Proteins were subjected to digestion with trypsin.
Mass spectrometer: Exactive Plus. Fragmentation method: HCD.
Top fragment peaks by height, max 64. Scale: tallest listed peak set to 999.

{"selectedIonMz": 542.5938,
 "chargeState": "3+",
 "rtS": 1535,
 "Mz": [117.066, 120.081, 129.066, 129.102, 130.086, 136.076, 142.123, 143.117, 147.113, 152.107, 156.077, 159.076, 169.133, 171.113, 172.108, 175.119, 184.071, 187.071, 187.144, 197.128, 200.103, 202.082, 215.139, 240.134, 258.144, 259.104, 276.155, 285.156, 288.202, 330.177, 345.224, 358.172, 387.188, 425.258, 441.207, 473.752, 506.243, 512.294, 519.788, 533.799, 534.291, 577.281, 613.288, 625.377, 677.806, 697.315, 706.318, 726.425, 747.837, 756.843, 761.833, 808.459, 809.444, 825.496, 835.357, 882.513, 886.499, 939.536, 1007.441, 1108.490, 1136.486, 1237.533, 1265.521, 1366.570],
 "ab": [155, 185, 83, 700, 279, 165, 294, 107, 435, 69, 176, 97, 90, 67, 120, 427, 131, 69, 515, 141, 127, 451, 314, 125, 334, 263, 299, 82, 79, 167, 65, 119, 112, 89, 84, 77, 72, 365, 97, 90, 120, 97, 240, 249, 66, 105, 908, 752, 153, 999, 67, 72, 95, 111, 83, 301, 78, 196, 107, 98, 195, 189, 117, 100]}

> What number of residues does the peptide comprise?
Its length is 14 residues.

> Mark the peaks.
147.113 -> y1, 276.155 -> y2, 506.243 -> y4, 577.281 -> y5, 706.318 -> y6, 835.357 -> y7, 613.288 -> y10++, 677.806 -> y11++, 756.843 -> y13++, 215.139 -> b2, 129.102 -> y1-H2O, 130.086 -> y1-NH3, 258.144 -> y2-H2O, 387.188 -> y3-H2O, 697.315 -> y12-H2O++, 747.837 -> y13-H2O++, 197.128 -> b2-H2O, 187.144 -> a2, 159.076 -> int. TG, 187.071 -> int. GE, 120.081 -> imm F

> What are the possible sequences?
{"ITGEFSREEATEEK": "99%"}

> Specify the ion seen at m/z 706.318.
m/z 706.318 represents y6, namely the last 6 residues (EATEEK), charge 1+.

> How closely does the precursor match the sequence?
The error is +0.9 ppm, given a calculated m/z of 542.5933.

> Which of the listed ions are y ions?
y1, y2, y4, y5, y6, y7, y10, y11 and y13.

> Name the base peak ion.
The ion y13++ accounts for m/z 756.843: the last 13 residues (TGEFSREEATEEK), charge 2+.